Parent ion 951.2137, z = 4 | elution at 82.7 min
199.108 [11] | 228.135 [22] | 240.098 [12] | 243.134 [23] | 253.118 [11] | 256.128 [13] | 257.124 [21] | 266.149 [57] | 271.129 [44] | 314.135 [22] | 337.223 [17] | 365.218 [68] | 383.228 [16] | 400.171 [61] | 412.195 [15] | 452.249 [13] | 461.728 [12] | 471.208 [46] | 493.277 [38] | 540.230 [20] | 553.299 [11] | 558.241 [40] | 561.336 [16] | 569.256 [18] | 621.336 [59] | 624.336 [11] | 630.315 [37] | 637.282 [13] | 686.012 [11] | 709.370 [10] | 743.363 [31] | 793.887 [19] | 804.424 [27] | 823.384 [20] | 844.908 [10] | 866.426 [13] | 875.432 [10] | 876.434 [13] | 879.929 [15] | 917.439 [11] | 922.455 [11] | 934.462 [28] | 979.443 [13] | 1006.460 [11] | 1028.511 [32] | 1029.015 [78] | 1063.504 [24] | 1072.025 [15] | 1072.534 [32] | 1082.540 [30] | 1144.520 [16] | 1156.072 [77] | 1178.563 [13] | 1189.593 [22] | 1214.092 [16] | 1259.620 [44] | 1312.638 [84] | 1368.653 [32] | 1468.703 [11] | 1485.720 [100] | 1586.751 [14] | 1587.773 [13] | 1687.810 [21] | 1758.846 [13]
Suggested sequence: [+42.0106]-VEEASPPAVQQPTDPASPTVATTPEPVGSDAGDKNATK
Confidence: good
Mods: acetylation on the N-terminus | Molecular formula: C161H257N43O63 | Error: +0.8 ppm | Matched intensity: 76% | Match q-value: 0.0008 | Taxon: Homo sapiens | Neutral mass: 3800.826 Da | Residues the ladder does not order: V1-E2, P6-A8, P12-D14, P15-A16, P18-V20, P24-E25, P26-V27, G28-D30, A31-D33, K34-K38
Identified fragments:
1485.720 → y(15)
1312.638 → y(27)^2+
1156.072 → y(24)^2+
365.218 → internal PPAV
400.171 → b(3)
621.336 → internal PPAVQQ
266.149 → internal PPA
471.208 → b(4)
271.129 → b(2)
1259.620 → y(13)
558.241 → b(5)
493.277 → internal PPAVQ
630.315 → y(13)^2+
1072.534 → y(22)^2+ M+1
1028.511 → y(21)^2+
743.363 → y(15)^2+
804.424 → y(8)
1063.504 → y(11)
243.134 → a(2)
228.135 → internal VQ
314.135 → internal PTD
1687.810 → y(17)
257.124 → internal QQ
823.384 → b(8)
540.230 → b(5)-18
793.887 → y(16)^2+
569.256 → internal PTDPAS
561.336 → y(5)
1072.025 → y(22)^2+
879.929 → y(18)^2+
1586.751 → y(16)
1178.563 → b(11)
1758.846 → y(18)
637.282 → b(6)-18
256.128 → internal ASP
553.299 → internal PASPTV
922.455 → b(9)
253.118 → b(2)-18
1468.703 → y(15)-17
686.012 → y(21)^3+
199.108 → internal PT
875.432 → y(27)^3+

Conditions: The sample was taken from Homo sapiens. Recorded for this sample: material: recombinant DNMT3A1 (1-427) in complex with H3Kc36me2 nucleosomes; treatment: EDC/sulfo-NHS cross-linking; extract: gel bands above DNMT3A1 1-427, tryptic digest. Protein cleavage by trypsin. Instrument = Orbitrap Fusion Lumos.